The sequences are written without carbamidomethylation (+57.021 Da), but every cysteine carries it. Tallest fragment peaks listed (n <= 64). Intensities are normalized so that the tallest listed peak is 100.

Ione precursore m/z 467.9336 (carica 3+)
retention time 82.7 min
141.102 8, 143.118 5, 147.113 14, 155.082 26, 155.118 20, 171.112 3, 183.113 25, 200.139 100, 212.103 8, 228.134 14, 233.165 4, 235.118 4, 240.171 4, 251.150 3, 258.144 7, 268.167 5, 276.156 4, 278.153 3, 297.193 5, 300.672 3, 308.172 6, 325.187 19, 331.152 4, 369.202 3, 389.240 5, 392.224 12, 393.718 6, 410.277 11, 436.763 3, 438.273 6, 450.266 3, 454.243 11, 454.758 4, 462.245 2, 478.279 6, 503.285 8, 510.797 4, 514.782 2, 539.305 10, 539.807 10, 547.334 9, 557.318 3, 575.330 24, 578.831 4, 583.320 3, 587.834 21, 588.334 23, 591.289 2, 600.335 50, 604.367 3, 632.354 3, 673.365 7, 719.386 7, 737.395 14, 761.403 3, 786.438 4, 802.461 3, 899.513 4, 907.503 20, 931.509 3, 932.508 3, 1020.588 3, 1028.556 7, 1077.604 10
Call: NLPGIGLHPNLEK (99%)
Theoretical neutral mass: 1400.7776 Da
Bond coverage: 10 of 12
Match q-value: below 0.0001
Observed mass: 1400.779 Da
Assigned peaks: 143.118 -> int GI-CO, 147.113 -> y1, 155.082 -> int PG, 171.112 -> int GI, 200.139 -> a2, 212.103 -> int PN, 228.134 -> b2, 235.118 -> int HP, 251.150 -> int LH, 258.144 -> y2-H2O, 268.167 -> int LPG, 276.156 -> y2, 297.193 -> a3, 300.672 -> y5^2+, 308.172 -> int GLH, 325.187 -> b3, 369.202 -> y6^2+, 389.240 -> y3, 392.224 -> y11^3+, 438.273 -> int PGIGL, 462.245 -> int LHPN, 503.285 -> y4, 510.797 -> y9^2+, 539.305 -> y10^2+, 539.807 -> y10^2+ isotope, 575.330 -> int PGIGLH, 578.831 -> y11-H2O^2+, 587.834 -> y11^2+, 588.334 -> y11^2+ isotope, 600.335 -> y5, 719.386 -> y6-H2O, 737.395 -> y6, 802.461 -> b8, 899.513 -> b9, 907.503 -> y8, 1020.588 -> y9, 1077.604 -> y10

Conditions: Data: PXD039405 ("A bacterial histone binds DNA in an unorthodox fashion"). Sample conditions: organism: Bdellovibrio bacteriovorus; material: cells; extract: whole cell extract; method: Q Exactive, HCD, 120 min gradient. Digestion was done with trypsin. Fragmentation method: HCD.